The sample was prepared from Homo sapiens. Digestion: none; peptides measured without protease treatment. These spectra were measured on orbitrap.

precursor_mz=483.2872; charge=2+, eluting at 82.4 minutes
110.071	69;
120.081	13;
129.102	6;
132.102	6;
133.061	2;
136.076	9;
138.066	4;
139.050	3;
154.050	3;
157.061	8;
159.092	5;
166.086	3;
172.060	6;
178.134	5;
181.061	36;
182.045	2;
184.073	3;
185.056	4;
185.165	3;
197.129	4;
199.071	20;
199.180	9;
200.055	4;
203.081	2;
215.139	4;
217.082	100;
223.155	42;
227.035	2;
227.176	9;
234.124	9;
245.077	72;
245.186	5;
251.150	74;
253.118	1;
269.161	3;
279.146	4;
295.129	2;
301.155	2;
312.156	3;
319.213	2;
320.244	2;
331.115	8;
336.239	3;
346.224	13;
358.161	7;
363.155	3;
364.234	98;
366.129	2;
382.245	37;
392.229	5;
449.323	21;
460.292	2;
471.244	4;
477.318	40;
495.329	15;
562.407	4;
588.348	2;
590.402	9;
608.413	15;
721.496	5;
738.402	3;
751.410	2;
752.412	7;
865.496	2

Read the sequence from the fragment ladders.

Neutral precursor mass: 964.560 Da, from m/z 483.2872 at charge 2+.

y series (read from the C-terminus; start 19.018, water plus a proton):
y1 132.102: +113.084 = L/I
y2 245.186: +113.084 = L/I
y3 382.245: +137.059 = H
y4 495.329: +113.084 = L/I
y5 608.413: +113.084 = L/I
y6 721.496: +113.083 = L/I
Last y ion to whole peptide (MH+): 244.07 = a gap (could be D + E, or M(+15.99) + P, in either order)

b series, N-terminal residue first, counted from a proton (1.007):
b2 245.077: +244.070 = a gap (could be D + E, or M(+15.99) + P, in either order)
b3 358.161: +113.084 = L/I
b4 471.244: +113.083 = L/I

Combined: [244.070]LLLHLL. These steps give only the mass of each gap. Each L may be isoleucine.

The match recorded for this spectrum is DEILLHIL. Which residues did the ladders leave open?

DE accounts for the 244.070 gap (calc. 244.070).
Its calculated mass is 964.559 Da, and the precursor gives 964.560.

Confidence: 0.99
Peak labels:
* 110.071 = imm. H
* 132.102 = y(1)
* 217.082 = a(2)
* 227.176 = y(2)-18
* 245.077 = b(2)
* 245.186 = y(2)
* 358.161 = b(3)
* 364.234 = y(3)-18
* 382.245 = y(3)
* 471.244 = b(4)
* 477.318 = y(4)-18
* 495.329 = y(4)
* 608.413 = y(5)
* 721.496 = y(6)